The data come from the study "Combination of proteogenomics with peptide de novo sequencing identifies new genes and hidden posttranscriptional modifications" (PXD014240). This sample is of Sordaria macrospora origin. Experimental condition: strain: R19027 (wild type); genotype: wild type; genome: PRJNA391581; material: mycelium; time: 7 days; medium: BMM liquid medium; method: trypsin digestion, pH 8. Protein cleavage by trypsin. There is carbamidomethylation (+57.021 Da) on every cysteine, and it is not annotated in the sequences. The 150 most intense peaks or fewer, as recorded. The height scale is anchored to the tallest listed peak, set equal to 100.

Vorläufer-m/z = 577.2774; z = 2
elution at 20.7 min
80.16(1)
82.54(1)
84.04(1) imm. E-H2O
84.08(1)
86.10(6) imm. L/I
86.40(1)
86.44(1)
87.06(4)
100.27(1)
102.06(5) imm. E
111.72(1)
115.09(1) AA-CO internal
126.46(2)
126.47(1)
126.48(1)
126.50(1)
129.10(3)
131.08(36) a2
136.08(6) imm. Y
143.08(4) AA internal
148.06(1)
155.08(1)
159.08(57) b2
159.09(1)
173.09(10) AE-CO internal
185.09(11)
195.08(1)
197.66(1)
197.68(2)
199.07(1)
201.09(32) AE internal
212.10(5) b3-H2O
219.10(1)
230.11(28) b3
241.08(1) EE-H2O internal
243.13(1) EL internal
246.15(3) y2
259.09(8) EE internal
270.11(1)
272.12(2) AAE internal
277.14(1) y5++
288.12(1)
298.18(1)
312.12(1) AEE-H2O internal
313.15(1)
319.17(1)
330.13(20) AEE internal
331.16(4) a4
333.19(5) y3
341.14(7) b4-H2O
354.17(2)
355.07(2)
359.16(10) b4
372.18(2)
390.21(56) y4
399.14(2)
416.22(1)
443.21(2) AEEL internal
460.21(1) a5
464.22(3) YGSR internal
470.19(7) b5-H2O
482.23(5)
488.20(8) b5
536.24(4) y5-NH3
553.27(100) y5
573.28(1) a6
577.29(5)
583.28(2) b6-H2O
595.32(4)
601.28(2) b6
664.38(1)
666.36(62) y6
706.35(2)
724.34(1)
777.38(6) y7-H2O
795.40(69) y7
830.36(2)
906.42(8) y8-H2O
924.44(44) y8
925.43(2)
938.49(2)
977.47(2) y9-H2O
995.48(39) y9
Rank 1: SAAEELYGSRA [very high]
Modified residues: none | Molecular formula: C48H76N14O19 | Precursor error: -0.8 ppm | Share of listed intensity explained: 90% | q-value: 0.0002 | Source protein: Conidiation protein con-6 (SMACR_02743, A0A8S9A2Y8) | Residues: 72-82 | Protein's organism: Sordaria macrospora | Precursor neutral mass: 1152.540 Da | Cleavage: one end was not made by the enzyme